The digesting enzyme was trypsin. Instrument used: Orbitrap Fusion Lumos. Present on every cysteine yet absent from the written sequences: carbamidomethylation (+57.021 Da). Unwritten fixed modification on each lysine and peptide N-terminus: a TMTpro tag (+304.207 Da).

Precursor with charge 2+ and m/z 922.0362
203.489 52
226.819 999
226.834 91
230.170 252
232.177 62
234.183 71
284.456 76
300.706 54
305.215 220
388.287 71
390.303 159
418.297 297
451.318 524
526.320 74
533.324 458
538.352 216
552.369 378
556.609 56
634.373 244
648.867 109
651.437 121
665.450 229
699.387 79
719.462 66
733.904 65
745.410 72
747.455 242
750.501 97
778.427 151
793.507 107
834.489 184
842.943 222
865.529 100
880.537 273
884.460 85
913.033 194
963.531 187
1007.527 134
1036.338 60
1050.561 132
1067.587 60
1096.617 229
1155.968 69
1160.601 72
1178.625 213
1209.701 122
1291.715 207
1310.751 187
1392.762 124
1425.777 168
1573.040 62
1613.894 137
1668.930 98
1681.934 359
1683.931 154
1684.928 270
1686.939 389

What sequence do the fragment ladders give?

The precursor at m/z 922.0362, charge 2+, has a neutral mass of 1842.058 Da.

Here is the y series, read from the C-terminus and starting from water plus a proton (19.018):
y1 451.318: +432.300 = K(+304.21)
y2 552.369: +101.051 = T
y3 665.450: +113.081 = L/I
y4 793.507: +128.057 = Q
y5 880.537: +87.030 = S
y7 1096.617: +216.080 = a gap that may be D + T, or E + S (this step gives no order)
y8 1209.701: +113.084 = L/I
y9 1310.751: +101.050 = T
y10 1425.777: +115.026 = D
From the last y ion to the whole peptide (MH+): 417.29 = L/I with the terminal +304.21

b series, N-terminal end first, starting from the mass of a proton (1.007):
b1 418.297: +417.290 = L/I with the terminal +304.21
b2 533.324: +115.027 = D
b3 634.373: +101.049 = T
b4 747.455: +113.082 = L/I
b5 834.489: +87.034 = S
b6 963.531: +129.042 = E
b7 1050.561: +87.030 = S
b8 1178.625: +128.064 = Q
b9 1291.715: +113.090 = L/I
b10 1392.762: +101.047 = T
Remainder from the last b ion to MH+ minus water: 432.29 = K(+304.21)

The matched peptide reads IDTLSESQLTK and has a calculated mass of 1842.060 Da. The steps do not tell L from I, so the letters chosen there are not shown by the ladders.

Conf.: very high, 99%
Matched peaks: 451.318 = y1; 552.369 = y2; 665.450 = y3; 793.507 = y4; 880.537 = y5; 1096.617 = y7; 1209.701 = y8; 1310.751 = y9; 1425.777 = y10; 418.297 = b1; 533.324 = b2; 634.373 = b3; 747.455 = b4; 834.489 = b5; 963.531 = b6; 1050.561 = b7; 1178.625 = b8; 1291.715 = b9; 1392.762 = b10; 1160.601 = b8-H2O; 390.303 = a1; 719.462 = a4; 913.033 = prec-H2O++; 305.215 = whole tag